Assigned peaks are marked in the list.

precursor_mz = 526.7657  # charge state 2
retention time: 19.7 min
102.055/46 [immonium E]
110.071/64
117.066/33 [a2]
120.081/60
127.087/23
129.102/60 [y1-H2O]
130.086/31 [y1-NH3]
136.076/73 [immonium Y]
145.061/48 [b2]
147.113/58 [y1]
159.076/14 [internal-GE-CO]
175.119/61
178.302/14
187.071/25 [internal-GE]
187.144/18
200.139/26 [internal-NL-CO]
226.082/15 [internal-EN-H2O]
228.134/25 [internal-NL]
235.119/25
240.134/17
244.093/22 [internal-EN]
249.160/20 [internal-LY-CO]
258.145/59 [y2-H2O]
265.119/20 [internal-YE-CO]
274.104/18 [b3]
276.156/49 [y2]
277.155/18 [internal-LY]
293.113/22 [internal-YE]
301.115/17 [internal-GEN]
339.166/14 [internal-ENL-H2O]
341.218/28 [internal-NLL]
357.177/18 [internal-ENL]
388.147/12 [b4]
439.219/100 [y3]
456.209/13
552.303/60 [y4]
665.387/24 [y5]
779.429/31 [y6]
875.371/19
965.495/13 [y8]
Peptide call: SGENLLYEK, confident
Mods: none; Molecular formula: C46H73N11O17; Calculated monoisotopic mass: 1051.5186 Da; Mass error: -1.7 ppm; Matched intensity: 76%; Bond coverage: 8 of 8; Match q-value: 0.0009; Precursor neutral mass: 1051.517 Da; Termini: one end was not made by the enzyme

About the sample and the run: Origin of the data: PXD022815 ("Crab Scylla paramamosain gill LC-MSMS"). The sample was obtained from Scylla paramamosain. Digestion: trypsin. Instrument: Orbitrap Fusion Lumos (fragmentation by HCD).